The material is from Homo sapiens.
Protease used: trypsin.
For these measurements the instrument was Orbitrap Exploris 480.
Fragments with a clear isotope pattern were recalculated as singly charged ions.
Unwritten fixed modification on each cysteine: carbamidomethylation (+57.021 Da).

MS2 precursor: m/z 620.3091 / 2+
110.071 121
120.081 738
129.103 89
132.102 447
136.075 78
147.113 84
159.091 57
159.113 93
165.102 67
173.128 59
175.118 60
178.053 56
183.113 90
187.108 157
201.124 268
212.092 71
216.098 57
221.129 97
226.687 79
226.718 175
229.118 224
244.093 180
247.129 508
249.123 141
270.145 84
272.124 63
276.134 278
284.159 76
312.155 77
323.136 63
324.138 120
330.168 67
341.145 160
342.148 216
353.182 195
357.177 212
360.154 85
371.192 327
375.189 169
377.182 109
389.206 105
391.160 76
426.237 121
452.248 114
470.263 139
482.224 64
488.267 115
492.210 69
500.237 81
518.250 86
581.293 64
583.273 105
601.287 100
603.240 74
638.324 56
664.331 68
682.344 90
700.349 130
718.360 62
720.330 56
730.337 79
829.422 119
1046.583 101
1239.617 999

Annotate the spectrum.
  120.081 imm. F
  132.102 y1
  159.113 a2
  187.108 b2
  229.118 y2-H2O
  247.129 y2
  270.145 b3-H2O
  312.155 int. TVE-H2O
  330.168 int. TVE
  357.177 y3-H2O
  371.192 b4-H2O
  375.189 y3
  377.182 int. TFQ
  389.206 b4
  391.160 int. FQD
  470.263 b5-H2O
  488.267 b5
  492.210 int. TFQD
  700.349 b7-H2O
  718.360 b7
  1239.617 parent

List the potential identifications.
VSTTVETFQDL (confident, 99%)

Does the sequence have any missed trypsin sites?
Zero missed sites.

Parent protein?
Ubiquitin carboxyl-terminal hydrolase 20 (USP20, Q9Y2K6), residues 465 to 475.